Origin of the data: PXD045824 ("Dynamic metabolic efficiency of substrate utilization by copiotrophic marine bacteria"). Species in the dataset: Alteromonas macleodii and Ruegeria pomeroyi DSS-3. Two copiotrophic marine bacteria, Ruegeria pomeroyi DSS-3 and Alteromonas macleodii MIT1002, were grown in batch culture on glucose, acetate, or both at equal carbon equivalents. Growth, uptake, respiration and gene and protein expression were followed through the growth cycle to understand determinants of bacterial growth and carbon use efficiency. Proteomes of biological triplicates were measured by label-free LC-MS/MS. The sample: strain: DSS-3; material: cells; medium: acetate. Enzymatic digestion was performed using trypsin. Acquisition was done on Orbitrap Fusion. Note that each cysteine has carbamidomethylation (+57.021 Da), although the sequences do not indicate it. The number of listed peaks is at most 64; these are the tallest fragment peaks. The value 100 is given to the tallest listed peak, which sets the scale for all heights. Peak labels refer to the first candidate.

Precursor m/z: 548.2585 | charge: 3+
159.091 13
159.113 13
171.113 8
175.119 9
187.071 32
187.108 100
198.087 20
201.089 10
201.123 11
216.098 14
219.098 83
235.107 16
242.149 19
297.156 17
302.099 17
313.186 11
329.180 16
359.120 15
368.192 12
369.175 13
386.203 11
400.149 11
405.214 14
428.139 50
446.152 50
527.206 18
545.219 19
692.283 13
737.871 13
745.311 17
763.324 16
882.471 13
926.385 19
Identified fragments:
- 219.098: y2
- 446.152: b5
- 545.219: b6
- 692.283: b7
- 763.324: b8
- 926.385: b9
- 201.089: y2-18
- 428.139: b5-18
- 527.206: b6-18
- 745.311: b8-18
- 159.113: int(SV-28)
- 171.113: int(VA)
- 187.071: int(GE)
- 187.108: int(SV)
- 198.087: int(QS-18)
- 216.098: int(QS)
- 235.107: int(AY)
- 242.149: int(LQ)
- 302.099: int(GED)
- 329.180: int(LQS)
- 359.120: int(GGED)
- 386.203: int(QSVA)
- 405.214: int(YLQ)
Proposed sequence: SGGEDVFAYLQSVAAE
Reliability: 90%
Mods: none | Chemical formula: C72H107N17O27 | Calculated monoisotopic mass: 1641.7522 Da | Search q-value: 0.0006 | Protein: Cytochrome c family protein (SPO0130, Q5LWT7) | Neutral mass: 1641.754 Da | Order taken from the database: S1-D5, L10-A14, A15-E16